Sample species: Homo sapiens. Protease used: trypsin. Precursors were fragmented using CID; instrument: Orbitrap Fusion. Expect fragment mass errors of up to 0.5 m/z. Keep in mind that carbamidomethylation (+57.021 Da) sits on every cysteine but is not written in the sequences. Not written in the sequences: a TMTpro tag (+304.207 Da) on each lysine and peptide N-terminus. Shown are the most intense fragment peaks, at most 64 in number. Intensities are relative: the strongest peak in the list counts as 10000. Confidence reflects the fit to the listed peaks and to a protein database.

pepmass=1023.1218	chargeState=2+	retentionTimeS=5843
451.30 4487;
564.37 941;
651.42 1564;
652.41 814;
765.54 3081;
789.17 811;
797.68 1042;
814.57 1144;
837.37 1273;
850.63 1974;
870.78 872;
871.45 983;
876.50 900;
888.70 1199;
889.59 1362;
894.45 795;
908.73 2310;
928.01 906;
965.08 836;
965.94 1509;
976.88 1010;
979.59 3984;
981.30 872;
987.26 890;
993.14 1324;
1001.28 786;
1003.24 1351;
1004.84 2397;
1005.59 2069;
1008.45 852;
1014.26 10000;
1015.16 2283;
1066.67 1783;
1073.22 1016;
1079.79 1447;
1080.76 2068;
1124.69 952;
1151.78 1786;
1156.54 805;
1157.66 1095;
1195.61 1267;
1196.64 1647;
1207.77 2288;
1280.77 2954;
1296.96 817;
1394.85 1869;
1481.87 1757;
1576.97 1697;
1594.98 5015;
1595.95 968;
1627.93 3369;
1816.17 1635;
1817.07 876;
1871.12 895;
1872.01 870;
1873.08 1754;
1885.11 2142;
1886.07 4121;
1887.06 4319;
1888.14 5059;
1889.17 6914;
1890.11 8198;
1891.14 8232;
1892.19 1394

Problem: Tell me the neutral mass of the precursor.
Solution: Result 2044.229 Da; calc: (m/z − 1.00728) × 2.

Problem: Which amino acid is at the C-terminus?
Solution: Lysine, written K.

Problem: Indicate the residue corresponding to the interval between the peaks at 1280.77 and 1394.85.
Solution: Measured gap 114.08 versus residue mass 114.04: a match to asparagine (N).

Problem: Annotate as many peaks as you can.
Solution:
y1	451.30
y2	564.37
y3	651.42
y3 13C	652.41
y4	765.54
y9 2+	814.57
b2	850.63
y5-H2O	876.50
y5	894.45
b3	979.59
prec-H2O 2+	1014.26
y7	1066.67
b4	1080.76
b5	1151.78
y8	1195.61
b6	1280.77
b7	1394.85
b8	1481.87
b9-H2O	1576.97
b9	1594.98
b9 13C	1595.95
y9	1627.93

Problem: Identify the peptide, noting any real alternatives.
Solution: LKETAENSLK
Reliability: 0.99

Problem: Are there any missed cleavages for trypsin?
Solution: Yes; the enzyme missed 1, after K2.